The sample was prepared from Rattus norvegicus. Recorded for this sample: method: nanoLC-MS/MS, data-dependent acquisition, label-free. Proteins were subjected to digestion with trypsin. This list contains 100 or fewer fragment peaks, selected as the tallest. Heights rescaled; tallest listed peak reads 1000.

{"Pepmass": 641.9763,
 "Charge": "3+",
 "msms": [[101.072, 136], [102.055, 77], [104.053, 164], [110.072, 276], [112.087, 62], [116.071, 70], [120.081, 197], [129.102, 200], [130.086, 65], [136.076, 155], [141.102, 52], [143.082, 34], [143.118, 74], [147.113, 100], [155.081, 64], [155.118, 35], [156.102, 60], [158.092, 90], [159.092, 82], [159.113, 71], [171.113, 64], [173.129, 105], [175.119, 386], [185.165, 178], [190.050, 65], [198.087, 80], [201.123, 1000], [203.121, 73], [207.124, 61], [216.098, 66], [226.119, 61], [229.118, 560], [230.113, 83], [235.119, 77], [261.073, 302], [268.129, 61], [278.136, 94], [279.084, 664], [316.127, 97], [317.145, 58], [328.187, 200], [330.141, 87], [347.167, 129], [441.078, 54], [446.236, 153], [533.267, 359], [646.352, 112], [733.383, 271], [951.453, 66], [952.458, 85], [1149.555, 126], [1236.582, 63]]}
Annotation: Imm-Q 101.072, Imm-M 104.053, Imm-R-17 112.087, y1-17 158.092, y1 175.119, internal-QS-18 198.087, a2 201.123, internal-QS 216.098, b2 229.118, internal-TQ 230.113, internal-TQS 317.145, b3 328.187, y3-17 330.141, y3 347.167, y4 446.236, y5 533.267, y6 646.352, y7 733.383, y9 951.453, y11 1149.555, y12 1236.582
Top candidate: DIVMTQSPTSMSISVGDR
Estimated probability: 99%
Other contenders: nothing close
Chemical formula: C78H134N22O30S2 | Theoretical neutral mass: 1922.9078 Da | Error: -0.4 ppm | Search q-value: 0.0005 | Precursor neutral mass: 1922.907 Da